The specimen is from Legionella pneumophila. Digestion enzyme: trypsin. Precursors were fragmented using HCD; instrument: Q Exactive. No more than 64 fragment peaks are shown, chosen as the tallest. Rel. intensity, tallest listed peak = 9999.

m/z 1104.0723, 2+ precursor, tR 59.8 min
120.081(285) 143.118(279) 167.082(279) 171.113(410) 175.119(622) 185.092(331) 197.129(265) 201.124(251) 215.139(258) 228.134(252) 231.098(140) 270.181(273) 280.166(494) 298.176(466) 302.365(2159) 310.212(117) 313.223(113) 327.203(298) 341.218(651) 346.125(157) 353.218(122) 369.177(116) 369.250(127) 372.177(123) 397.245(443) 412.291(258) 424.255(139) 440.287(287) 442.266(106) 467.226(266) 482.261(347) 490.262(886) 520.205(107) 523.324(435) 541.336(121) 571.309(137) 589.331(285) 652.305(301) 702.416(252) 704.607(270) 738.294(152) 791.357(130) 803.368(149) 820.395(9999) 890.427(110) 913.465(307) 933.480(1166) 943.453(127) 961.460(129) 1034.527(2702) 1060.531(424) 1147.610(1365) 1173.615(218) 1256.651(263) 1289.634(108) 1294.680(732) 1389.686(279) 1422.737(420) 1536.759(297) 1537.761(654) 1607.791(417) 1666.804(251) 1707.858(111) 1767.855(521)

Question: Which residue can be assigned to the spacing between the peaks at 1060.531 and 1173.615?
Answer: The gap amounts to 113.084; the matching residue is leucine or isoleucine (L/I) at residue mass 113.084.

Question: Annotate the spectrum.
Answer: y1 +R (175.119), y3 +YE (467.226), y5 +GQ (652.305), y7 +PA (820.395), y8 +I (933.480), y9 +T (1034.527), y10 +I (1147.610), y11 +F (1294.680), y12 +Q (1422.737), y13 +D (1537.761), y14 +E (1666.804), y15 +T (1767.855), b2 +VA (171.113), b3 +V (270.181), b4 +G (327.203), b5 +L (440.287), b6 +T (541.336), b9 +EDQ (913.465), b10 +F (1060.531), b11 +I (1173.615), y7-NH3 (803.368), b6-H2O (523.324), b12-H2O (1256.651), a2 (143.118), a5 (412.291), int(LT-H2O) (197.129), int(LT) (215.139), int(AVG) (228.134), int(TE) (231.098), int(AVGL) (341.218), int(TED) (346.125), int(EDQF) (520.205), imm(F) (120.081)

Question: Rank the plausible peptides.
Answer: VAVGLTEDQFITIPAGQYER (very high)

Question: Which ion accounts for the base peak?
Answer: Peak m/z 820.395 -> y7: the last 7 residues (PAGQYER), charge 1+.